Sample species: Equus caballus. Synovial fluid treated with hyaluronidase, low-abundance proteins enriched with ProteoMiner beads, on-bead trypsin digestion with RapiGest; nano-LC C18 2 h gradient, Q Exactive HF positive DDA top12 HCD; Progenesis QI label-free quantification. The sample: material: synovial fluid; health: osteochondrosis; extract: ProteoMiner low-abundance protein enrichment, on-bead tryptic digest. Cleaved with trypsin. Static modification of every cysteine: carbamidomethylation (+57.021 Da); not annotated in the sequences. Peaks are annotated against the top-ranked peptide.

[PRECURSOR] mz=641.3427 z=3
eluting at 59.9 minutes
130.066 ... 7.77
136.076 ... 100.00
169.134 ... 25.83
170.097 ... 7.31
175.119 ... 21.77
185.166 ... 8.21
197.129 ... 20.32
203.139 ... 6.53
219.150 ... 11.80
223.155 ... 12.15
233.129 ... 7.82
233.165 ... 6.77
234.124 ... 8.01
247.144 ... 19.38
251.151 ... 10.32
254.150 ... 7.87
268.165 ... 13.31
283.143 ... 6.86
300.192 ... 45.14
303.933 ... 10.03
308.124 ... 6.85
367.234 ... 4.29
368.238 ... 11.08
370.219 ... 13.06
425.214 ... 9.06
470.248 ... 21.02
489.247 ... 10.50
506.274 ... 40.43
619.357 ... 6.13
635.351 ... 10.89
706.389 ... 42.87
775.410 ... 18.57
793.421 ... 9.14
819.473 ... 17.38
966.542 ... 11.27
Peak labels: Imm-Y (136.076), b7 (706.389), y4 (506.274), y1 (175.119), b8-H2O (775.410), y7 (819.473), a2 (223.155), y8 (966.542), b6 (635.351), y4-NH3 (489.247), b2 (251.151), b8 (793.421), b4 (425.214), y5 (619.357)
Best match: HISSPLASYFLSLPYAR
Confidence in the match: 99%
PTMs: none
Calculated monoisotopic mass: 1921.0098 Da
Precursor mass error: -1.8 ppm
Backbone bonds with an ion: 10 of 16
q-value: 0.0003
Measured neutral mass: 1921.006 Da
Order not fixed by the main ion series: H1-I2, P5-L6, L11-S12, P14-A16